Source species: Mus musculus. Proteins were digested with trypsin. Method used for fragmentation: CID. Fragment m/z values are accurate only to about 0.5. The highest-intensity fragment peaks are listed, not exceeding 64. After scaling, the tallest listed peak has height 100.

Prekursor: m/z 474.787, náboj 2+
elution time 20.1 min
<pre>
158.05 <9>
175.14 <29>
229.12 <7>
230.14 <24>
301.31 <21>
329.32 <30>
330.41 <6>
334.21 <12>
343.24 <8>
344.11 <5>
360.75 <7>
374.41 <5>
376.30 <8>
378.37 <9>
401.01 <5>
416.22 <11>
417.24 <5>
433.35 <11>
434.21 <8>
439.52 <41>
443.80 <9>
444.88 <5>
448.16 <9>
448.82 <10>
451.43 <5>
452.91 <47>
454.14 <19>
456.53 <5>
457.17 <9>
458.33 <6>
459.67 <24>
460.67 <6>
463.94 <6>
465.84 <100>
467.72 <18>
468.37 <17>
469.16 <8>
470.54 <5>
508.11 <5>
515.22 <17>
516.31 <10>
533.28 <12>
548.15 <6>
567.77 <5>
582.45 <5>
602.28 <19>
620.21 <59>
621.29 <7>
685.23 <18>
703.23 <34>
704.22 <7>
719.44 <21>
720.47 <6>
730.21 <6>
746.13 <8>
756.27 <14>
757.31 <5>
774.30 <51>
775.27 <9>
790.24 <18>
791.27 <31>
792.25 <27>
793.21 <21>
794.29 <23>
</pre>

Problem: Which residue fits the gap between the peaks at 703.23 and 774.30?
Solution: Difference 71.07, in line with alanine (A) (residue mass 71.04).

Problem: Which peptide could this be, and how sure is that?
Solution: [TMT6plex]-VSVSTAR
How sure: 0.99

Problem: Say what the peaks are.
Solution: 158.05 y1-NH3 | 175.14 y1 | 229.12 y2-NH3 | 329.32 b1 | 416.22 b2 | 465.84 prec-H2O^2 | 515.22 b3 | 533.28 y5 | 602.28 b4 | 620.21 y6 | 621.29 y6 M+1 | 685.23 b5-H2O | 703.23 b5 | 704.22 b5 M+1 | 756.27 b6-H2O | 757.31 b6-H2O M+1 | 774.30 b6 | 775.27 b6 M+1